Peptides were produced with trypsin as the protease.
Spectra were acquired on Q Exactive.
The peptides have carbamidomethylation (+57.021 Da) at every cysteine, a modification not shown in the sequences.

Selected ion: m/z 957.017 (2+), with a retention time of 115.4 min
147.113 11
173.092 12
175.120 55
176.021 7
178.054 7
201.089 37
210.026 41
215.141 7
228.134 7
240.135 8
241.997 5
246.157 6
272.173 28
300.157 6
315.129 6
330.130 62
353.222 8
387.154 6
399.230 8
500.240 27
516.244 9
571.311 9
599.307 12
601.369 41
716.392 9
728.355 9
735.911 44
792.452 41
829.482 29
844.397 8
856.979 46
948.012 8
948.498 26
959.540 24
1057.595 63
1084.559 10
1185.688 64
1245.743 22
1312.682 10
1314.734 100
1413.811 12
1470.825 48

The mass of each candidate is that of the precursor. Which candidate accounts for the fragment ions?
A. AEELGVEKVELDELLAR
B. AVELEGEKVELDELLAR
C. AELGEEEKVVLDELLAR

Option A.

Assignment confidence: 99%
Peak annotations:
  173.092 a2+
  175.120 y1+
  201.089 b2+
  246.157 y2+
  300.157 int(ELG)
  330.130 b3+
  500.240 b5+
  571.311 a6+
  599.307 b6+
  601.369 y5+
  716.392 y6+
  728.355 b7+
  735.911 y13++
  792.452 y14++
  829.482 y7+
  856.979 y15++
  948.012 prec-H2O++
  948.498 prec-NH3++
  1057.595 y9+
  1084.559 b10+
  1185.688 y10+
  1312.682 b12+
  1314.734 y11+
  1413.811 y12+
  1470.825 y13+